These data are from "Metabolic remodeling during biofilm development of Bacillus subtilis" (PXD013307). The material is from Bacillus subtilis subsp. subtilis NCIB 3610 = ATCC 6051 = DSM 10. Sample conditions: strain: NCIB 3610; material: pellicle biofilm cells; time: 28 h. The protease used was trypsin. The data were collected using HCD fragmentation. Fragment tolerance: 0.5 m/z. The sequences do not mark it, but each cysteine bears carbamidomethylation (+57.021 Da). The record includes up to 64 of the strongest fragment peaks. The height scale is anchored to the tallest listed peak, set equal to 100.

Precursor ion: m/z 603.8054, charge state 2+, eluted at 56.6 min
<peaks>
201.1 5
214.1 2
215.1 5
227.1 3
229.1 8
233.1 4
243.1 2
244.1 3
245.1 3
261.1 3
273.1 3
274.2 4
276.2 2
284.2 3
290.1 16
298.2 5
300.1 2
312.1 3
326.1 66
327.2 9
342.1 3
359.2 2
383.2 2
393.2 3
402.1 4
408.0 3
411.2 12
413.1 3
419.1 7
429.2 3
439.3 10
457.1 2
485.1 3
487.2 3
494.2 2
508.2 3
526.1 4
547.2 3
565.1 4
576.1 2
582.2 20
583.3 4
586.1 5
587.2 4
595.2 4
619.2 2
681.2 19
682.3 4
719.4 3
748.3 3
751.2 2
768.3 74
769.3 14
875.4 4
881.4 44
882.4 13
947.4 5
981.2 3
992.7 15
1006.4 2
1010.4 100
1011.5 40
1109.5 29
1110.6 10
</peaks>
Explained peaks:
- 273.1: y2-NH3+
- 290.1: y2+
- 298.2: a3+
- 326.1: b3+
- 402.1: y3-NH3+
- 411.2: a4+
- 419.1: y3+
- 439.3: b4+
- 508.2: b5-H2O+
- 582.2: y4+
- 583.3: y4+ iso1
- 681.2: y5+
- 682.3: y5+ iso1
- 768.3: y6+
- 769.3: y6+ iso1
- 881.4: y7+
- 882.4: y7+ iso1
- 1010.4: y8+
- 1011.5: y8+ iso1
- 1109.5: y9+
- 1110.6: y9+ iso1
Best hit: PVEISVYEDR
Confidence: 0.99
Elemental formula: C53H83N13O19
Calculated monoisotopic mass: 1205.5928 Da
Mass error: +2.8 ppm
Bond coverage: 8 of 9
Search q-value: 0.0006
Organism: Bacillus subtilis
Peptide ends: one end was not made by the enzyme
Order taken from the database: D9-R10